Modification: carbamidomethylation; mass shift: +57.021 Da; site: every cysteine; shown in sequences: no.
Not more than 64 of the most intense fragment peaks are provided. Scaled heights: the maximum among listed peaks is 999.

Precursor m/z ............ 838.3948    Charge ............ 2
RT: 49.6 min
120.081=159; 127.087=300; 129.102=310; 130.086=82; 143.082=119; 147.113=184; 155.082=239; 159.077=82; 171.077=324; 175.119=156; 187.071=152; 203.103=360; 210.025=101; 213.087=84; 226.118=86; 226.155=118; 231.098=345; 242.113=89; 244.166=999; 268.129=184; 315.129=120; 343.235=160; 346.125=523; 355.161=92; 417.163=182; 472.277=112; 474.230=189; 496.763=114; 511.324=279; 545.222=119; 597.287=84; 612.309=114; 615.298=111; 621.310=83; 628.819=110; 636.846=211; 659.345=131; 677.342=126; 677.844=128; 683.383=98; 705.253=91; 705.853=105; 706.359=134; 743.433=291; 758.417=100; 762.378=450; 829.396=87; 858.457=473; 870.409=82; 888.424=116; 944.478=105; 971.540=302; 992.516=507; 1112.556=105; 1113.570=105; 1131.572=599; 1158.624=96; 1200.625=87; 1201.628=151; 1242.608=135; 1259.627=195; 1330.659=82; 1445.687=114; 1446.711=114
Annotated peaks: 147.113 y_1 +K, 244.166 y_2 +P, 343.235 y_3 +V, 472.277 y_4 +E, 743.433 y_7 +GTI, 858.457 y_8 +D, 971.540 y_9 +I, 1131.572 y_10 +C, 1259.627 y_11 +Q, 1330.659 y_12 +A, 1445.687 y_13 +D, 231.098 b_2 +TE, 346.125 b_3 +D, 417.163 b_4 +A, 545.222 b_5 +Q, 705.253 b_6 +C, 129.102 y_1-18, 130.086 y_1-17, 226.155 y_2-18, 1113.570 y_10-18, 1242.608 y_11-17, 621.310 y_11-18(2+), 213.087 b_2-18, 203.103 a_2, 829.396 parent-18(2+), 159.077 int GT, 187.071 int DA, 315.129 int DAQ
Peptide: TEDAQCIDGTIEVPK, 0.99
Chemical formula: C69H114N18O28S | Calculated mass: 1674.7771 Da | Cleavages seen: 11 of 14 | Protein: Beta-2-glycoprotein 1 (APOH, P02749) | Position in protein: 310-324 | Taxon: Homo sapiens | Residues the ladder does not order: T1-E2, G9-I11

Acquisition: This sample is of Homo sapiens origin. Recorded for this sample: material: lung tissue; clinical group: adjacent non-malignant lung tissue; method: nanoLC-MS/MS, Q Exactive Plus, data-dependent, label-free. These are HCD spectra.